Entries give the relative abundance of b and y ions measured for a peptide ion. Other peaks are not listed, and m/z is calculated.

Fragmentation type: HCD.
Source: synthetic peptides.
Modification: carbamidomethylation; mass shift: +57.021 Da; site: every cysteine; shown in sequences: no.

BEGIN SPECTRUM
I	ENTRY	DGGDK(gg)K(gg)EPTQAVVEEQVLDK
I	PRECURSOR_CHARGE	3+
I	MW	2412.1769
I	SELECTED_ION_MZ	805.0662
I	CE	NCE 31
m/z;rel_int;assignment
147.113;0.100;y1
173.056;0.060;b2
230.077;0.070;b3
262.140;0.150;y2
345.104;0.110;b4
375.224;0.120;y3
474.292;0.140;y4
480.256;0.030;y8^2+
528.241;0.050;b8^2+
578.765;0.070;b9^2+
587.242;0.130;b5
602.351;0.100;y5
642.794;0.090;b10^2+
678.313;0.350;b11^2+
727.847;0.150;b12^2+
731.393;0.240;y6
777.381;0.090;b13^2+
829.380;0.110;b6
860.436;0.620;y7
958.422;0.420;b7
959.504;1.000;y8
970.453;0.040;b16^2+
1058.573;0.530;y9
1129.610;0.420;y10
1156.523;0.060;b9
1257.668;0.080;y11
1455.769;0.050;y13
END SPECTRUM

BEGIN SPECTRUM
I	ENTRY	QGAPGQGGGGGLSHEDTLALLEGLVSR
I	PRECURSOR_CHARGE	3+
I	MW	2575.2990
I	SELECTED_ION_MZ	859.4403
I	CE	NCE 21
m/z;rel_int;assignment
186.087;0.167;b2
257.124;0.500;b3
531.325;0.250;y5
660.367;0.250;y6
773.452;0.250;y7
810.374;0.167;b18^2+
845.893;0.167;b19^2+
886.536;0.167;y8
902.435;0.083;b20^2+
957.573;0.167;y9
958.977;0.083;b21^2+
1019.532;0.250;y21^2+
1023.498;0.167;b22^2+
1160.598;1.000;y24^2+
END SPECTRUM

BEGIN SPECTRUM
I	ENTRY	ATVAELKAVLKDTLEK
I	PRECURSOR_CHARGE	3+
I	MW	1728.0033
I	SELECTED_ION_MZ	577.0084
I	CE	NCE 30
m/z;rel_int;assignment
147.113;0.050;y1
173.092;0.210;b2
272.160;0.020;b3
343.198;0.020;b4
572.850;0.080;y10^2+
629.392;0.130;y11^2+
693.914;0.290;y12^2+
729.432;1.000;y13^2+
733.409;0.060;y6
778.967;0.730;y14^2+
829.490;0.110;y15^2+
1144.694;0.050;y10
1257.778;0.010;y11
END SPECTRUM

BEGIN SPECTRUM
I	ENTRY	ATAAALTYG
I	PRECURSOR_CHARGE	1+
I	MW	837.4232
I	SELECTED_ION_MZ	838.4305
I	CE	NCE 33
m/z;rel_int;assignment
173.092;0.160;b2
239.103;0.270;y2
244.129;0.350;b3
315.166;1.000;b4
340.150;0.080;y3
386.203;0.780;b5
499.287;0.200;b6
600.335;0.140;b7
END SPECTRUM

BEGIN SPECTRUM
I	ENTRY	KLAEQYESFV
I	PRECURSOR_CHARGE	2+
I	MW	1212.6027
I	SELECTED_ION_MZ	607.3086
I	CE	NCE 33
m/z;rel_int;assignment
118.086;0.950;y1
242.186;0.080;b2
265.155;1.000;y2
285.666;0.040;b5^2+
313.223;0.150;b3
352.187;0.080;y3
367.198;0.030;b6^2+
431.719;0.060;b7^2+
475.235;0.090;b8^2+
570.325;0.330;b5
733.388;0.260;b6
862.430;0.290;b7
949.463;0.500;b8
1096.531;0.140;b9
END SPECTRUM

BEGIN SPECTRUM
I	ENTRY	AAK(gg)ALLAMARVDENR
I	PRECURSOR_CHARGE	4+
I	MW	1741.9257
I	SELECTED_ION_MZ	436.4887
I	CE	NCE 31
m/z;rel_int;assignment
143.081;0.050;b2
175.119;0.050;y1
289.162;0.110;y2
385.219;0.080;b3
394.704;0.010;y6^2+
418.204;0.090;y3
430.223;0.180;y7^2+
456.257;0.080;b4
495.743;0.430;y8^2+
531.261;1.000;y9^2+
533.231;0.020;y4
569.341;0.180;b5
587.803;0.510;y10^2+
632.300;0.040;y5
644.346;0.120;y11^2+
679.864;0.100;y12^2+
682.425;0.030;b6
END SPECTRUM

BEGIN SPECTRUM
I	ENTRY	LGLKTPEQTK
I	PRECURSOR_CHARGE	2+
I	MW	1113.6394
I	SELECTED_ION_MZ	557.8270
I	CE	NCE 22
m/z;rel_int;assignment
147.113;0.180;y1
171.113;0.040;b2
248.160;0.210;y2
284.197;0.150;b3
376.219;0.150;y3
412.292;0.270;b4
416.232;0.330;y7^2+
472.774;0.390;y8^2+
484.774;0.050;b9^2+
501.285;0.580;y9^2+
513.340;0.410;b5
602.314;0.670;y5
703.362;1.000;y6
739.435;0.170;b7
831.457;0.340;y7
867.493;0.160;b8
968.541;0.220;b9
END SPECTRUM

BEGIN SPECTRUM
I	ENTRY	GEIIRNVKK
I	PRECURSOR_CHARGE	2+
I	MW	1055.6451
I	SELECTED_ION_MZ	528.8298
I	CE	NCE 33
m/z;rel_int;assignment
147.113;0.810;y1
187.071;0.320;b2
275.208;0.270;y2
300.155;0.160;b3
374.276;0.040;y3
379.256;0.030;y6^2+
435.798;0.180;y7^2+
455.777;0.030;b8^2+
488.319;0.040;y4
500.319;0.050;y8^2+
569.341;0.160;b5
644.420;0.140;y5
683.383;0.470;b6
757.504;0.260;y6
782.452;0.590;b7
870.588;0.190;y7
910.547;1.000;b8
END SPECTRUM

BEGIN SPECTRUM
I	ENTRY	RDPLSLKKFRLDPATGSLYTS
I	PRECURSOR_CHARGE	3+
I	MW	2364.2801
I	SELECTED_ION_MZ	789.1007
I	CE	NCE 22
m/z;rel_int;assignment
207.098;0.364;y2
272.135;0.091;b2
370.161;0.182;y3
735.433;1.000;b12^2+
819.478;0.091;b14^2+
896.436;0.182;y9
942.029;0.091;b17^2+
998.571;0.546;b18^2+
999.057;0.455;y18^2+
1080.102;0.455;b19^2+
END SPECTRUM

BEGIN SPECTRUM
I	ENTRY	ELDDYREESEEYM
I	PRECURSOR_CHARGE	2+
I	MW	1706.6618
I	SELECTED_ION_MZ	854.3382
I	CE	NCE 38
m/z;rel_int;assignment
150.058;1.000;y1
243.134;0.110;b2
313.122;0.830;y2
358.161;0.120;b3
473.188;0.070;b4
618.248;0.080;y9^2+
792.352;0.140;b6
921.395;0.070;b7
1050.438;0.220;b8
1072.425;0.100;y8
1137.469;0.240;b9
1235.489;0.220;y9
1266.512;0.620;b10
1395.555;0.650;b11
1465.542;0.110;y11
END SPECTRUM

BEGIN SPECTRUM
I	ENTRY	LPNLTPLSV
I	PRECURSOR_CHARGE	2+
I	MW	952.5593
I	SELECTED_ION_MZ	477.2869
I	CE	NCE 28
m/z;rel_int;assignment
118.086;0.590;y1
205.118;1.000;y2
211.144;0.170;b2
325.187;0.210;b3
415.255;0.100;y4
438.271;0.140;b4
539.319;0.630;b5
636.372;0.130;b6
749.456;0.390;b7
836.488;0.090;b8
END SPECTRUM